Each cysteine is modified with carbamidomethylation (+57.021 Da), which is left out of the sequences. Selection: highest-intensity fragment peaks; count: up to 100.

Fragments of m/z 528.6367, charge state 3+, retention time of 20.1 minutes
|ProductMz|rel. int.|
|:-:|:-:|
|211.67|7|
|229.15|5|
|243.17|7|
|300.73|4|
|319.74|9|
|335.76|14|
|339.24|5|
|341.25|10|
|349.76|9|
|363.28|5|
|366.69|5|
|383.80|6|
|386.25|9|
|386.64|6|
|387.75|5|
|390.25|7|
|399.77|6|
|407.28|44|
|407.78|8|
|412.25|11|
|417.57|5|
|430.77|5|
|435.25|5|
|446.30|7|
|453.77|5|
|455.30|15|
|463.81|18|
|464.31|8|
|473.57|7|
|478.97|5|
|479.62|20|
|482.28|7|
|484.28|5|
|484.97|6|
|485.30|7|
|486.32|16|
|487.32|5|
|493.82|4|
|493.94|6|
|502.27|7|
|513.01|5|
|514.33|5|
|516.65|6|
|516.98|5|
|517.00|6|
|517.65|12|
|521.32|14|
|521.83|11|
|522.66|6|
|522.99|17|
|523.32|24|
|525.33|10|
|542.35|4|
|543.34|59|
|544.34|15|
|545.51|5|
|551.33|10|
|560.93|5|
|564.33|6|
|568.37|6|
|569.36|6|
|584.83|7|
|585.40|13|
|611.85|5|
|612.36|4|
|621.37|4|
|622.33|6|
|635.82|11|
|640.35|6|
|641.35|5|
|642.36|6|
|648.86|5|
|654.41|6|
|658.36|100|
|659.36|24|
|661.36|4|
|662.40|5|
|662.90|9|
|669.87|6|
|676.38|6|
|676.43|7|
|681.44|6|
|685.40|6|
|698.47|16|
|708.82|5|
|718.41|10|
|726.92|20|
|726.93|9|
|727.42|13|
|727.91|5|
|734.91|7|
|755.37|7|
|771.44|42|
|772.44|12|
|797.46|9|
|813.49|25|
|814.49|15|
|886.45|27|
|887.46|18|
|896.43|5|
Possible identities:
* KKVTQLDLDGPKEL, 0.99
Molecular formula: C70H122N18O23
Precursor mass error: -3.0 ppm
Backbone bonds with an ion: 8 of 13
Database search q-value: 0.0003
Source protein: 28 kDa heat- and acid-stable phosphoprotein (PDAP1, Q13442)
Protein positions: 94-107
Measured neutral mass: 1582.888 Da
Termini: one end was not made by the enzyme
Order not fixed by the main ion series: K1-T4, P11-E13
Peak annotations: 243.17 is y2-18, 339.24 is b3-17, 349.76 is b6^2, 386.25 is y7^2, 407.28 is b7^2, 463.81 is b8^2, 486.32 is y4, 487.32 is y4 isotope, 521.32 is b9^2, 522.99 is precursor-18^3, 525.33 is y5-18, 543.34 is y5, 544.34 is y5 isotope, 564.33 is y10^2, 568.37 is b5-17, 585.40 is b5, 640.35 is y6-18, 658.36 is y6, 659.36 is y6 isotope, 681.44 is b6-17, 698.47 is b6, 726.92 is b13^2, 771.44 is y7, 772.44 is y7 isotope, 813.49 is b7, 814.49 is b7 isotope, 886.45 is y8, 887.46 is y8 isotope

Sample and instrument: The specimen is from Homo sapiens. Sample conditions: material: neural retina; clinical group: healthy (no visual impairment). Digestion protease: chymotrypsin. MS used: timsTOF Pro 2. MS2 resolution: low (0.5 m/z tolerance).